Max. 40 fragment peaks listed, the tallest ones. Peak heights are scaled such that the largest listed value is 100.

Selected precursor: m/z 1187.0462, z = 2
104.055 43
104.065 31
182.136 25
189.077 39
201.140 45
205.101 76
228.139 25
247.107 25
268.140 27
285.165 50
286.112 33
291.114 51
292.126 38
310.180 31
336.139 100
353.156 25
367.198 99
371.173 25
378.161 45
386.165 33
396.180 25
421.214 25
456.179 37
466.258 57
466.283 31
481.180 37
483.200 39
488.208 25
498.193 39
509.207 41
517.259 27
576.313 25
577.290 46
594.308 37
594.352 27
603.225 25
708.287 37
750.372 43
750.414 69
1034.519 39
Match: FGMISSQTNNGAMNGIGVQVGYK (good)
Modifications: none
Theoretical neutral mass: 2372.1253 Da
Intensity explained: 39%
Backbone bonds with an ion: 7 of 22
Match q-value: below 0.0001
Fragment annotation: 104.055 imm. M | 205.101 b2 | 228.139 GIG internal | 286.112 NNG internal | 310.180 y2 | 336.139 b3 | 367.198 y3 | 466.258 y4 | 577.290 y5-NH3 | 594.308 y5 | 750.414 y7

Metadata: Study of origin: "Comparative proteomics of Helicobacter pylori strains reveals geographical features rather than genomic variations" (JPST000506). Recorded for this sample: organism: Helicobacter pylori. The peptides come from proteins digested with trypsin.